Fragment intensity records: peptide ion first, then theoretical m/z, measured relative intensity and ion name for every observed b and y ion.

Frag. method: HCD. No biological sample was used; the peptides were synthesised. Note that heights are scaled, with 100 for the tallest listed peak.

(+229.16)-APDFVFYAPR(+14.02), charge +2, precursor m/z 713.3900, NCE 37
[
301.207 = 100.0 b1
1125.573 = 34.0 y9
513.287 = 33.0 b3
759.424 = 24.0 b5
906.492 = 21.0 b6
913.493 = 21.0 y7
189.135 = 19.0 y1
660.355 = 18.0 b4
286.187 = 16.0 y2
1069.556 = 10.0 b7
667.356 = 9.0 y5
1140.593 = 9.0 b8
357.224 = 7.0 y3
520.288 = 6.0 y4
766.425 = 4.0 y6
1028.520 = 3.0 y8
398.260 = 2.0 b2
]

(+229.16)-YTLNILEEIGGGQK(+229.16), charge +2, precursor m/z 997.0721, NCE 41
[
721.408 = 100.0 b4
675.399 = 55.0 y5
494.281 = 54.0 b2
393.234 = 50.0 b1
834.492 = 41.0 b5
376.276 = 37.0 y1
607.365 = 35.0 b3
788.483 = 32.0 y6
618.377 = 24.0 y4
947.576 = 23.0 b6
1159.652 = 21.0 y9
917.525 = 20.0 y7
1205.661 = 20.0 b8
1076.619 = 18.0 b7
561.356 = 16.0 y3
1046.568 = 14.0 y8
504.334 = 12.0 y2
1272.736 = 7.0 y10
]

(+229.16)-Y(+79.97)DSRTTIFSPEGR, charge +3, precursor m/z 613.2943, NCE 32
[
625.828 = 100.0 y11(2+)
588.227 = 52.0 b2
232.140 = 26.0 y2
803.871 = 21.0 b11(2+)
692.336 = 9.0 y6
416.184 = 8.0 b4(2+)
545.268 = 6.0 y5
647.308 = 5.0 b8(2+)
690.824 = 5.0 b9(2+)
175.119 = 4.0 y1
458.236 = 4.0 y4
805.420 = 4.0 y7
832.382 = 4.0 b12(2+)
1007.516 = 4.0 y9
466.707 = 3.0 b5(2+)
573.773 = 3.0 b7(2+)
906.468 = 3.0 y8
517.231 = 2.0 b6(2+)
582.312 = 2.0 y10(2+)
473.200 = 1.0 b1
]

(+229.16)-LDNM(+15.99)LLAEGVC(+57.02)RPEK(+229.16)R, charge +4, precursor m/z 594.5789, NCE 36
[
715.890 = 100.0 y10(2+)
572.324 = 59.3 b3
772.432 = 58.3 y11(2+)
719.360 = 45.0 b4
615.851 = 37.4 y8(2+)
680.372 = 35.2 y9(2+)
832.444 = 22.0 b5
266.692 = 17.6 y2(2+)
175.119 = 15.4 y1
410.903 = 15.4 y8(3+)
458.281 = 13.2 b2
515.291 = 12.1 y11(3+)
828.974 = 11.0 y12(2+)
477.596 = 9.9 y10(3+)
532.377 = 7.7 y2
537.806 = 5.5 y6(2+)
734.399 = 5.5 b15(3+)
343.254 = 4.4 b1
453.917 = 3.3 y9(3+)
552.985 = 3.3 y12(3+)
587.340 = 3.3 y7(2+)
758.472 = 3.3 y4
379.740 = 2.2 y4(2+)
922.466 = 2.2 b14(2+)
945.528 = 2.2 b6
457.790 = 1.1 y5(2+)
678.354 = 1.1 y15(3+)
1016.565 = 1.1 b7
1145.607 = 1.1 b8
]

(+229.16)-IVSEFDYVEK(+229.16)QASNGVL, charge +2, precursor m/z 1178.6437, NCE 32
[
1113.096 = 100.0 b16(2+)
920.493 = 92.0 b6
343.254 = 82.0 b1
1063.562 = 69.0 b15(2+)
934.514 = 56.0 b12(2+)
898.995 = 54.0 b11(2+)
442.323 = 51.0 b2
1035.051 = 42.0 b14(2+)
978.030 = 36.0 b13(2+)
658.397 = 31.0 b4
1174.663 = 29.0 y9
834.966 = 28.0 b10(2+)
1436.795 = 26.0 y11
1045.620 = 24.0 y8
805.466 = 23.0 b5
1083.556 = 22.0 b7
1182.624 = 22.0 b8
529.355 = 18.0 b3
1273.731 = 16.0 y10
1311.667 = 16.0 b9
1551.822 = 15.0 y12
489.267 = 14.0 y5
]

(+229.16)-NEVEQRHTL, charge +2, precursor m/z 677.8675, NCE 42
[
473.256 = 100.0 b2
701.367 = 85.4 b4
572.324 = 78.1 b3
493.267 = 63.5 b6(2+)
654.368 = 49.0 y5
344.213 = 45.8 b1
370.208 = 39.6 y3
829.425 = 37.5 b5
561.796 = 19.8 b7(2+)
882.479 = 19.8 y7
783.411 = 17.7 y6
1011.522 = 13.5 y8
526.310 = 9.4 y4
132.102 = 4.2 y1
]

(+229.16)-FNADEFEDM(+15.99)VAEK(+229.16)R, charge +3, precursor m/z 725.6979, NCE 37
[
677.346 = 100.0 b4
806.388 = 93.3 b5
266.692 = 78.3 y2(2+)
1197.526 = 63.3 b8
175.119 = 46.7 y1
377.239 = 36.7 b1
491.282 = 31.7 b2
953.457 = 31.7 b6
807.388 = 26.7 y11(2+)
489.784 = 23.3 y6(2+)
562.319 = 21.7 b3
416.266 = 20.0 y5(2+)
1082.499 = 20.0 b7
532.377 = 18.3 y2
732.457 = 18.3 y4
366.732 = 13.3 y4(2+)
831.525 = 8.3 y5
685.353 = 6.7 y9(2+)
749.874 = 6.7 y10(2+)
899.928 = 6.7 y13(2+)
1000.987 = 6.7 b13(2+)
331.213 = 5.0 y3(2+)
547.297 = 5.0 y7(2+)
661.419 = 5.0 y3
1798.848 = 5.0 y13
1344.562 = 1.7 b9
]

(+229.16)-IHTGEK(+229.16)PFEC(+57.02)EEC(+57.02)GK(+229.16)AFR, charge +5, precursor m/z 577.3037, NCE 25
[
562.845 = 100.0 b6(2+)
343.254 = 64.1 b1
480.313 = 61.5 b2
375.566 = 59.0 b6(3+)
240.660 = 48.7 b2(2+)
484.271 = 47.4 y6(2+)
548.792 = 42.3 y7(2+)
384.216 = 33.3 b5(2+)
175.119 = 32.1 y1
291.184 = 24.4 b3(2+)
319.695 = 20.5 b4(2+)
404.256 = 20.5 y5(2+)
407.917 = 14.1 b7(3+)
499.954 = 11.5 b9(3+)
456.940 = 7.7 b8(3+)
393.224 = 6.4 y3
586.943 = 6.4 y12(3+)
322.187 = 5.1 y2
553.297 = 5.1 b10(3+)
581.361 = 2.6 b3
]

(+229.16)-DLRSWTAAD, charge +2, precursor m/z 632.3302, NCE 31
[
565.811 = 100.0 b8(2+)
530.293 = 42.0 b7(2+)
345.197 = 37.0 b1
919.463 = 29.0 y8
205.082 = 13.0 y2
494.774 = 13.0 b6(2+)
444.250 = 8.0 b5(2+)
351.211 = 6.0 b4(2+)
614.382 = 4.0 b3
134.045 = 3.0 y1
377.167 = 3.0 y4
276.119 = 2.0 y3
458.281 = 2.0 b2
806.379 = 2.0 y7
]

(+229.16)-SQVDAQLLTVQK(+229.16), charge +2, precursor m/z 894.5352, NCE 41
[
659.356 = 100.0 b4
858.452 = 64.0 b6
445.261 = 58.0 b2
376.276 = 43.0 y1
317.202 = 39.0 b1
504.334 = 36.0 y2
730.393 = 33.0 b5
971.536 = 25.0 b7
544.329 = 21.0 b3
603.403 = 18.0 y3
704.450 = 18.0 y4
817.534 = 12.0 y5
1084.620 = 9.0 b8
930.619 = 7.0 y6
1185.668 = 4.0 b9
1129.714 = 3.0 y8
1058.677 = 2.0 y7
1244.741 = 1.0 y9
]

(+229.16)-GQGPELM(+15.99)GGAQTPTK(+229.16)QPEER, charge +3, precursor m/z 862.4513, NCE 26
[
304.162 = 100.0 y2
1141.596 = 97.9 b18(2+)
607.341 = 75.5 y8(2+)
1213.674 = 73.5 y8
1028.548 = 62.3 b16(2+)
175.119 = 57.1 y1
530.257 = 57.1 y4
1206.117 = 57.1 b19(2+)
698.367 = 53.1 b5
944.493 = 42.8 y15(2+)
811.451 = 40.8 b6
814.434 = 36.7 y13(2+)
657.864 = 34.7 y9(2+)
1086.052 = 34.7 y18(2+)
964.519 = 33.7 b15(2+)
1057.541 = 32.6 y17(2+)
415.250 = 28.6 b2
721.894 = 27.5 y10(2+)
958.487 = 27.5 b7
1143.567 = 25.5 b10
472.272 = 22.4 b3
1314.721 = 20.4 y9
658.315 = 19.4 y5
1372.673 = 16.3 b12
287.192 = 15.3 b1
887.951 = 14.3 y14(2+)
785.923 = 13.3 y12(2+)
1271.625 = 13.3 b11
757.412 = 11.2 y11(2+)
1150.081 = 10.2 y19(2+)
1072.529 = 9.2 b9
]

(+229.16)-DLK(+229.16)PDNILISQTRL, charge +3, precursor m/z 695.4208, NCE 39
[
514.313 = 100.0 b5(2+)
571.335 = 59.0 b6(2+)
627.877 = 45.0 b7(2+)
684.419 = 44.0 b8(2+)
345.197 = 35.0 b1
408.273 = 31.0 b3(2+)
1057.636 = 27.0 y9
604.341 = 20.0 y5
717.425 = 20.0 y6
1269.716 = 20.0 y11
830.509 = 18.0 y7
870.533 = 15.0 y13(2+)
458.281 = 14.0 b2
813.991 = 10.0 y12(2+)
740.961 = 8.0 b9(2+)
784.477 = 5.0 b10(2+)
899.030 = 5.0 b12(2+)
943.594 = 5.0 y8
815.539 = 4.0 b3
389.251 = 3.0 y3
517.309 = 3.0 y4
848.506 = 3.0 b11(2+)
1172.663 = 3.0 y10
288.203 = 2.0 y2
456.800 = 2.0 b4(2+)
132.102 = 1.0 y1
]

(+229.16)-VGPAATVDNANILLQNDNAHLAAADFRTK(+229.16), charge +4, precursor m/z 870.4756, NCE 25
[
1007.537 = 100.0 y16(2+)
950.995 = 95.9 y15(2+)
1064.079 = 89.0 y17(2+)
886.966 = 72.6 y14(2+)
390.750 = 67.1 y4(2+)
829.944 = 26.0 y13(2+)
1239.653 = 24.7 b11
709.722 = 21.9 y17(3+)
825.503 = 20.6 b7
1350.201 = 20.6 b25(2+)
672.027 = 19.2 y16(3+)
772.431 = 19.2 y12(2+)
1177.643 = 17.8 y19(2+)
625.387 = 15.1 b5
1125.610 = 15.1 b10
940.530 = 13.7 b8
1352.737 = 13.7 b12
679.891 = 12.3 y10(2+)
726.435 = 12.3 b6
1120.621 = 12.3 y18(2+)
785.431 = 11.0 y19(3+)
634.332 = 9.6 y15(3+)
747.417 = 8.2 y18(3+)
554.819 = 6.8 y8(2+)
715.409 = 6.8 y11(2+)
780.493 = 6.8 y4
1054.573 = 6.8 b9
1465.821 = 6.8 b13
329.239 = 5.5 b1
554.350 = 5.5 b4
591.646 = 5.5 y14(3+)
999.530 = 5.5 y26(3+)
1108.631 = 5.5 y8
809.110 = 4.1 y20(3+)
847.124 = 4.1 y21(3+)
1050.888 = 4.1 y28(3+)
1327.696 = 4.1 y22(2+)
1578.905 = 4.1 b14
376.276 = 2.7 y1
386.260 = 2.7 b2
519.301 = 2.7 y7(2+)
553.632 = 2.7 y13(3+)
885.466 = 2.7 y22(3+)
1129.590 = 2.7 b20(2+)
1186.132 = 2.7 b21(2+)
1213.161 = 2.7 y20(2+)
1270.183 = 2.7 y21(2+)
448.264 = 1.4 y5(2+)
483.782 = 1.4 y6(2+)
515.290 = 1.4 y12(3+)
1037.594 = 1.4 y7
1221.651 = 1.4 b22(2+)
]

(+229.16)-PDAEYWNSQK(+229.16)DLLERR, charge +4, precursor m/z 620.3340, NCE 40
[
642.330 = 100.0 b4
175.119 = 76.3 y1
442.250 = 71.0 b2
343.719 = 50.0 y5(2+)
513.287 = 44.7 b3
805.393 = 38.2 b5
166.114 = 30.3 y2(2+)
331.220 = 10.5 y2
686.431 = 9.2 y5
687.407 = 9.2 y9(2+)
744.428 = 7.9 y10(2+)
573.347 = 5.3 y4
287.177 = 3.9 y4(2+)
460.263 = 3.9 y3
579.861 = 3.9 y7(2+)
896.949 = 3.9 b11(2+)
401.233 = 2.6 y6(2+)
458.607 = 2.6 y9(3+)
496.621 = 2.6 y10(3+)
558.648 = 2.6 y11(3+)
613.002 = 2.6 y12(3+)
643.891 = 2.6 y8(2+)
679.695 = 2.6 y14(3+)
801.458 = 2.6 y6
837.468 = 2.6 y11(2+)
991.472 = 2.6 b6
919.000 = 1.3 y12(2+)
1074.554 = 1.3 b14(2+)
]